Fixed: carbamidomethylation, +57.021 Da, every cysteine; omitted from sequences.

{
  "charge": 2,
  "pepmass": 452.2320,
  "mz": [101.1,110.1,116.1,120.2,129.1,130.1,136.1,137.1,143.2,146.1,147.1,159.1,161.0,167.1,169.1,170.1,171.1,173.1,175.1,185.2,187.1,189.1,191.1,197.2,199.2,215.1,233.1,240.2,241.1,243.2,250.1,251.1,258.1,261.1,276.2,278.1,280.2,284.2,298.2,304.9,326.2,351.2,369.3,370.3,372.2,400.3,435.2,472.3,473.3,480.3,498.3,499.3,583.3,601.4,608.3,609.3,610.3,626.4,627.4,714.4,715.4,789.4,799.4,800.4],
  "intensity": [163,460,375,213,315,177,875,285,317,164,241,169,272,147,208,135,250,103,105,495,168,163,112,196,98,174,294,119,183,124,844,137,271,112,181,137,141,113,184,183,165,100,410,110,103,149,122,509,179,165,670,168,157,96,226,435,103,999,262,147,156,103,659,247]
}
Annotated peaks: 136.1 is imm. Y; 167.1 is y1-H2O; 185.2 is y1; 250.1 is a2; 261.1 is b2-NH3; 278.1 is b2; 280.2 is y2-H2O; 298.2 is y2; 351.2 is y3-H2O; 369.3 is y3; 370.3 is y3 M+1; 498.3 is y4; 499.3 is y4 M+1; 626.4 is y5; 627.4 is y5 M+1; 789.4 is y6
Proposed peptide: NYQEALR[Label:13C(6)15N(4)]
Estimated confidence: confident
Modifications: a heavy SILAC label on R7
Precursor mass error: +1.0 ppm
Explained intensity: 36%
Cleavages seen: 6 of 6
Source protein: Vacuolar protein sorting-associated protein 11 homolog (VPS11, Q9H270)
Protein positions: 525-531
Order taken from the database: none

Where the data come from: In terms of species, the sample is from Homo sapiens. Which instrument? Orbitrap Fusion. Fragment tolerance: 0.5 m/z.